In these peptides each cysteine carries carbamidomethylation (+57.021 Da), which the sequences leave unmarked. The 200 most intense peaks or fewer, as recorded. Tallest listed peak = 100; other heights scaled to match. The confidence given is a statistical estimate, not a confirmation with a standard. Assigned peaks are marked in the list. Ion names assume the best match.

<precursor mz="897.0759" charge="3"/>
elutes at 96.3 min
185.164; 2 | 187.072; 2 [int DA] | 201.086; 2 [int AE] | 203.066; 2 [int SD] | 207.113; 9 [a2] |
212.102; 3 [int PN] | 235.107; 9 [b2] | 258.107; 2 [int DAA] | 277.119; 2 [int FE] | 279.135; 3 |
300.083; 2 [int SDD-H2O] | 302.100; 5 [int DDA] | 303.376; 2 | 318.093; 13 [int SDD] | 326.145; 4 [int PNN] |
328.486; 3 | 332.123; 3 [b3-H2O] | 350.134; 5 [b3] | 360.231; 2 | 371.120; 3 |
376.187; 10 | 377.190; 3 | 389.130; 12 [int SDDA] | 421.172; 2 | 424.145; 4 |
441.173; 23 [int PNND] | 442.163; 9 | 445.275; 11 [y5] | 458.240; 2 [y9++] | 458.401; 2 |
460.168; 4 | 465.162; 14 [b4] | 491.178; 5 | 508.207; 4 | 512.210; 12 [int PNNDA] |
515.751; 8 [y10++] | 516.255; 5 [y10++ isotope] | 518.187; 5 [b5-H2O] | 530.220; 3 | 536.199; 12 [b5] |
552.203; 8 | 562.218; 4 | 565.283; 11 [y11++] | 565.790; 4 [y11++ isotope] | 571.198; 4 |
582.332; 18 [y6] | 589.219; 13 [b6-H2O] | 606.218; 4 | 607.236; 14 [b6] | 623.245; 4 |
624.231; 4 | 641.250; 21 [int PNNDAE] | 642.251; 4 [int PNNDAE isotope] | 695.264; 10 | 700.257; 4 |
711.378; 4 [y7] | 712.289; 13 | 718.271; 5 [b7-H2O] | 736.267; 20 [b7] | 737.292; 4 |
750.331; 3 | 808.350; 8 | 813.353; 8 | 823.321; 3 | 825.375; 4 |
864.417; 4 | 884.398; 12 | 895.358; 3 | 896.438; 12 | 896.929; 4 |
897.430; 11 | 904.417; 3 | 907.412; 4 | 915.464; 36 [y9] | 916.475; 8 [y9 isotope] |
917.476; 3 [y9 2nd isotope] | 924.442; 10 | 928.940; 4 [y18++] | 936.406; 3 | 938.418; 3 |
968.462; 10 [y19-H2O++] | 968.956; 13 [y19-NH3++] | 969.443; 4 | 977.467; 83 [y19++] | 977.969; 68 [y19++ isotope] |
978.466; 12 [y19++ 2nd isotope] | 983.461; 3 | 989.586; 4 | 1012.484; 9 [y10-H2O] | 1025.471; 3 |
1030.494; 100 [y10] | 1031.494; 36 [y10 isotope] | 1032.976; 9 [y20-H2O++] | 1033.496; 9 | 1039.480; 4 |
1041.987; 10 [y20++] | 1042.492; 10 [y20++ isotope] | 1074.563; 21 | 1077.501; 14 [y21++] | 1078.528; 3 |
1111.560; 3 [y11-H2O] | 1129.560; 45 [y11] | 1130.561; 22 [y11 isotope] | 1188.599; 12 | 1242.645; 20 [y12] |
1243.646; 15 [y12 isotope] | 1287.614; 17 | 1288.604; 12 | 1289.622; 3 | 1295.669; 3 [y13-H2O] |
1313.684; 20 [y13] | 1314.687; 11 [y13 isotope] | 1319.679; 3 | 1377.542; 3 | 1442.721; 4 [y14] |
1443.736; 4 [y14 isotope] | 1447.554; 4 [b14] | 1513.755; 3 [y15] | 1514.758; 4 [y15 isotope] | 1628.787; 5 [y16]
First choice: FSDDAAEPNNDAEALVN(deam)GFEHGGLAK [0.99]
Elemental formula: C115H169N31O44
Calculated monoisotopic mass: 2688.1940 Da
Explained intensity: 73%
Source protein: Protein bicaudal D homolog 2 (BICD2, Q8TD16)
Species: Homo sapiens

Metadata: The specimen is from Homo sapiens. The sample: run type: fraction series; material: cell lysate tryptic digest; method: 2D SCX-RP UHPLC-MS/MS, long gradients; fraction: SCX 20 mM salt step. Proteolytic enzyme: trypsin. How were the ions fragmented? By HCD.